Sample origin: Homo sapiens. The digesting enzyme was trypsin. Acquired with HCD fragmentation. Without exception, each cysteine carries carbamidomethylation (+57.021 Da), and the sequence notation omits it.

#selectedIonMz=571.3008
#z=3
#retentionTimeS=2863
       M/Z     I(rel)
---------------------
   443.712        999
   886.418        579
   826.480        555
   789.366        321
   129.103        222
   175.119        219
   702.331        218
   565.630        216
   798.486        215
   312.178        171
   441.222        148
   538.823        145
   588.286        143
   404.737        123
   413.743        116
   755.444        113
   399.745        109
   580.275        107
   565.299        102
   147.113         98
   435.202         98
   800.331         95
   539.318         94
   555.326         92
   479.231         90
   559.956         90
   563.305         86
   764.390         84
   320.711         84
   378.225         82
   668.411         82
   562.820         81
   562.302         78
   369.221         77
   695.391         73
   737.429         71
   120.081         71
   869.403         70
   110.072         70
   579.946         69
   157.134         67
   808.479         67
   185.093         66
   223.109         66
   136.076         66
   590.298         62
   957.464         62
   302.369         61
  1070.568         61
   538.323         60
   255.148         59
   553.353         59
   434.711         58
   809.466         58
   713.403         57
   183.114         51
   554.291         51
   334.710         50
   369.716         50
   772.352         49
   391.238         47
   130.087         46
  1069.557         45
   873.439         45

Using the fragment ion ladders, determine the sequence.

The precursor at m/z 571.3008, charge 3+, has a neutral mass of 1710.881 Da.

y series, reading in from the C-terminus, initial value water plus a proton (19.018):
y1 175.119: +156.101 = R
y2 312.178: +137.059 = H
y3 441.222: +129.044 = E
y4 588.286: +147.064 = F
y5 702.331: +114.045 = N
y6 789.366: +87.035 = S
y7 886.418: +97.052 = P
y8 957.464: +71.046 = A
Remaining mass between the last y ion and MH+: 754.42 = an unresolved gap

b ions: N-terminus first, starting mass one proton (1.007):
b 555.326: +554.319 = an unresolved gap
b 668.411: +113.085 = L/I
b 755.444: +87.033 = S
b 826.480: +71.036 = A

These steps get as far as <gap 554.319>LSAPSNFEHR, leaving the gaps open. Each L may be isoleucine.

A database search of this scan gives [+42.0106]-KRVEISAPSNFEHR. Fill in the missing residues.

[+42.0106]-KRVE weighs 554.318, for the gap of 554.319.
Peptide mass: 1710.880 Da (calculated).

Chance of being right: 0.99
Peaks accounted for:
443.712	y7²⁺
886.418	y7
826.480	b7
789.366	y6
175.119	y1
702.331	y5
565.630	parent-NH3³⁺
798.486	a7
312.178	y2
441.222	y3
588.286	y4
404.737	b7-H2O²⁺
413.743	b7²⁺
755.444	b6
565.299	parent-H2O³⁺
435.202	y7-NH3²⁺
555.326	b4
479.231	y8²⁺
378.225	b6²⁺
668.411	b5
369.221	b6-H2O²⁺
737.429	b6-H2O
120.081	imm(F)
110.072	imm(H)
185.093	int PS
957.464	y8
434.711	y7-H2O²⁺
554.291	b10-NH3²⁺
334.710	b5²⁺